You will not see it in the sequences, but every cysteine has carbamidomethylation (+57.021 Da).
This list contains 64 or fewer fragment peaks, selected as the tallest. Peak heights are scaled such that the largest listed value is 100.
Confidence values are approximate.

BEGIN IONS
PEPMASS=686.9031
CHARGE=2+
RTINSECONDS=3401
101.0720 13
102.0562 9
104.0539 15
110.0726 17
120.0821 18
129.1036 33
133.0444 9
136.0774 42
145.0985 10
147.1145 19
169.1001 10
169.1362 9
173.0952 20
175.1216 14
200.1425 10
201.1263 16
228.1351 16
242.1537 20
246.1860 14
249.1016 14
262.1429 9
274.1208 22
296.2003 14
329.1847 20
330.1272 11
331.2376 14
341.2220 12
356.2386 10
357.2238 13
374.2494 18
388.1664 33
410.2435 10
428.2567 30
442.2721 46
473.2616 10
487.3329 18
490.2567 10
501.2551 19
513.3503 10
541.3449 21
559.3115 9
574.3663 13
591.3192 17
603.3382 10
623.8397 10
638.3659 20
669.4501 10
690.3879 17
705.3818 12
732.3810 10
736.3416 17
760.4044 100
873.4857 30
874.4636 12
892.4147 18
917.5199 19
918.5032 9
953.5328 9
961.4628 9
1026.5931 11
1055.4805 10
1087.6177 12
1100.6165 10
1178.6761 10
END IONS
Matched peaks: 147.1145 y(1) | 591.3192 y(7) | 690.3879 y(8) | 917.5199 y(10) | 1087.6177 y(12) | 173.0952 b(2) | 129.1036 y(1)-H2O | 200.1425 y(2)-H2O | 201.1263 y(2)-NH3 | 145.0985 a(2)
Possible peptides:
- TALGLNLVASGGTAK (fairly confident, 90%)
Mods: none
Formula: C59H105N17O20
Intensity explained: 16%
Bonds covered: 6 of 14
Species: Homo sapiens
Termini: one end was not made by the enzyme

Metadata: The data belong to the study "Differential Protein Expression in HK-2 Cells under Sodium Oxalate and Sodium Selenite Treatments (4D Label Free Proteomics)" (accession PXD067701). The sample is from Homo sapiens. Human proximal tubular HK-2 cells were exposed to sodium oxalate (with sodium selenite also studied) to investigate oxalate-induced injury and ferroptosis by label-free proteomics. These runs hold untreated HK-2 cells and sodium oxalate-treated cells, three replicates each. Experimental condition: strain: HK-2; material: cells. The peptides come from proteins digested with trypsin. Spectra were recorded on Q Exactive using HCD fragmentation.